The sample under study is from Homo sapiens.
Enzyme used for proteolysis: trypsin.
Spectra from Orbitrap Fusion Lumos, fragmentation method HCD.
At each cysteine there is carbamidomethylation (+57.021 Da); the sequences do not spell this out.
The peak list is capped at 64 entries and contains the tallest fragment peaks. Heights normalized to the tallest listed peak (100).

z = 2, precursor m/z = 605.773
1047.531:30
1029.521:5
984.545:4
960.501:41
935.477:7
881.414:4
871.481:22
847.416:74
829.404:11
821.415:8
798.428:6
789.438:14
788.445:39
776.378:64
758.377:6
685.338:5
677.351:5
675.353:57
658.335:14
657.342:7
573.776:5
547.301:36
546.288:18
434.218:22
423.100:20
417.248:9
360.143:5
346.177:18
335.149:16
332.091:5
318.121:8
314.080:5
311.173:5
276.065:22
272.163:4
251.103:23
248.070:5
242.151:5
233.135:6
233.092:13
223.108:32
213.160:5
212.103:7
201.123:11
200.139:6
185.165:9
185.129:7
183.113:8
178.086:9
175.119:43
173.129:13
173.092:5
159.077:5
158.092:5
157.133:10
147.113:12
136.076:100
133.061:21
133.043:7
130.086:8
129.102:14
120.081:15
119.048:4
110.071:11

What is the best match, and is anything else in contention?
DCM[Oxidation]LQIVCR
Chance of being right: 99%
Also possible: none found

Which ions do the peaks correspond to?
133.043  imm C(cam)
158.092  y1-NH3
175.119  y1
248.070  a2
276.065  b2
318.121  y2-NH3
335.149  y2
423.100  b3
434.218  y3
547.301  y4
573.776  p-CH4SO 2+
658.335  y5-NH3
788.445  y6
871.481  y7-CH4SO
935.477  y7
Likely co-fragmented peptide: YSLATEEIER (2+, m/z 605.80): b2 251.103, y3 417.248, y4 546.288, y6 776.378, y7 847.416, y8 960.501, y9 1047.531